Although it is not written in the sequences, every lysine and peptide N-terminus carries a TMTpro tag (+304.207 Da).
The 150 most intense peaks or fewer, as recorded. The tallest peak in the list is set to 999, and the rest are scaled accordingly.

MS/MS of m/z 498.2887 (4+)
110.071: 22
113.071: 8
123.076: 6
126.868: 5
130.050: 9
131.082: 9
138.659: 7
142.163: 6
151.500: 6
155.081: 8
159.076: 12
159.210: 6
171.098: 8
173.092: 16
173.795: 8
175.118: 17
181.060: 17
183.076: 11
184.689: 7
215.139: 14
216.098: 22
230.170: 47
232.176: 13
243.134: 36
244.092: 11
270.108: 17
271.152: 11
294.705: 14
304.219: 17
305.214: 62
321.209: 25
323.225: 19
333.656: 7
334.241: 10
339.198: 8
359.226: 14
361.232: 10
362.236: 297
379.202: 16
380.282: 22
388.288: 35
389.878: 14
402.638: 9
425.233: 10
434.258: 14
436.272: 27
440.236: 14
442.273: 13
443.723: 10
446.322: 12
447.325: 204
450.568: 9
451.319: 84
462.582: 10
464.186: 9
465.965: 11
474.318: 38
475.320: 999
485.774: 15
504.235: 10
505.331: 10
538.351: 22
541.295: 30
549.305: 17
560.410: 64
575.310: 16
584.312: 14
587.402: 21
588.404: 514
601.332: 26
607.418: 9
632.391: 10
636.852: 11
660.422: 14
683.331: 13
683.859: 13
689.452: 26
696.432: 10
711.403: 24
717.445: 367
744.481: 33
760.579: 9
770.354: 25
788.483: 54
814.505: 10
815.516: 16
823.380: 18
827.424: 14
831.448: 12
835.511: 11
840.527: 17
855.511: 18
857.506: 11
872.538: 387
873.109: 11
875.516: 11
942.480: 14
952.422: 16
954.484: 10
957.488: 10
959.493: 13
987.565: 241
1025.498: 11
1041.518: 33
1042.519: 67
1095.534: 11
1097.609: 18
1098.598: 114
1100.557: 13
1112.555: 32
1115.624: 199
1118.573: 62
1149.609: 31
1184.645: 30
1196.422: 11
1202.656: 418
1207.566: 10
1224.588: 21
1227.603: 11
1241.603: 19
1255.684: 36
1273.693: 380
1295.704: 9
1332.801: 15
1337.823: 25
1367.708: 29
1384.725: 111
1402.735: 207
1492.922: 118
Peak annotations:
H immonium: 110.071
AS-CO internal: 131.082
AS internal: 159.076
LE-CO internal: 215.139
SQ internal: 216.098
LE internal: 243.134
QD internal: 244.092
whole tag: 305.214
a1: 334.241
b1: 362.236
y9^3: 425.233
a2: 447.325
y1: 451.319
b2: 475.320
y6-NH3^2: 485.774
y7-H2O^2: 549.305
a3: 560.410
b3: 588.404
y2: 607.418
a4: 689.452
b4: 717.445
y3: 744.481
b5: 788.483
y4: 815.516
y5-NH3: 855.511
b6-H2O: 857.506
y5: 872.538
b6: 875.516
y6: 987.565
y7-H2O: 1097.609
y7-NH3: 1098.598
y7: 1115.624
y8-H2O: 1184.645
y8: 1202.656
y9-H2O: 1255.684
y9: 1273.693
y10-H2O: 1384.725
y10: 1402.735
Assignment: GLLEASQDGAHRK (0.99)
Chemical formula: C73[13C]14H146N22[15N]4O26; Theoretical neutral mass: 1989.1253 Da; Error: +0.2 ppm; Matched intensity: 76%; Neutral mass: 1989.126 Da

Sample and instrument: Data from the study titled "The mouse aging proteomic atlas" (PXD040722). Species of origin: Mus musculus. Recorded for this sample: strain: C57BL/6J; genotype: wild type; mixed in run: ages 6, 15, 24 and 30 months. The peptides result from digestion with trypsin. Instrument of acquisition: Orbitrap Fusion Lumos.